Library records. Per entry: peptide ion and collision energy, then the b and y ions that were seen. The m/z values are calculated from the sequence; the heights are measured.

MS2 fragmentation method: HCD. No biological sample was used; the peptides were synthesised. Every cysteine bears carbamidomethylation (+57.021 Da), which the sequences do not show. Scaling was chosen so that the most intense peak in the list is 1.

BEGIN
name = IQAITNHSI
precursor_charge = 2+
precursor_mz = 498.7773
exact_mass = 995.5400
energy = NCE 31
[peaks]
  110.071 0.27 Imm-H
  132.102 0.06 y1
  219.134 0.03 y2
  242.150 0.64 b2
  313.187 0.27 b3
  356.193 0.23 y3
  433.230 0.28 b8(2+)
  442.235 0.04 y8(2+)
  470.236 0.13 y4
  571.283 0.35 y5
  684.367 0.22 y6
  755.405 1.00 y7
  865.453 0.05 b8
  883.463 0.08 y8
END

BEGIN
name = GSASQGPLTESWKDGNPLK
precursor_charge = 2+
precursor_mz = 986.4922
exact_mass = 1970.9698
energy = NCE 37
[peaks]
  145.061 0.23 b2
  147.113 0.45 y1
  216.098 0.33 b3
  260.197 0.29 y2
  303.130 0.31 b4
  357.250 1.00 y3
  471.293 0.13 y4
  488.210 0.10 b6
  528.314 0.62 y5
  643.341 0.41 y6
  771.436 0.47 y7
  957.515 0.30 y8
  1044.547 0.45 y9
  1173.590 0.29 y10
  1274.638 0.48 y11
  1484.774 0.15 y13
  1541.796 0.17 y14
END

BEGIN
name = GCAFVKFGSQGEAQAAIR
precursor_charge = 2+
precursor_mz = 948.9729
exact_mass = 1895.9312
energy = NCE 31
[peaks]
  175.119 0.12 y1
  218.059 0.13 b2
  288.203 0.03 y2
  289.096 0.59 b3
  359.240 0.04 y3
  430.277 0.05 y4
  436.165 0.31 b4
  535.233 0.13 b5
  558.336 0.03 y5
  617.812 0.01 y12(2+)
  629.373 0.14 y6
  663.328 0.03 b6
  681.860 0.34 y13(2+)
  731.394 0.09 y14(2+)
  734.338 0.01 b14(2+)
  758.416 0.03 y7
  769.856 0.01 b15(2+)
  804.928 0.06 y15(2+)
  810.397 0.15 b7
  815.437 0.17 y8
  840.447 0.05 y16(2+)
  867.418 0.04 b8
  920.462 0.01 y17(2+)
  943.496 0.10 y9
  954.450 0.02 b9
  1030.528 0.17 y10
  1082.509 0.02 b10
  1087.549 0.77 y11
  1234.617 1.00 y12
  1268.573 0.01 b12
  1339.610 0.01 b13
  1362.712 0.67 y13
  1461.781 0.22 y14
  1608.849 0.05 y15
  1679.886 0.02 y16
  1722.827 0.01 b17
END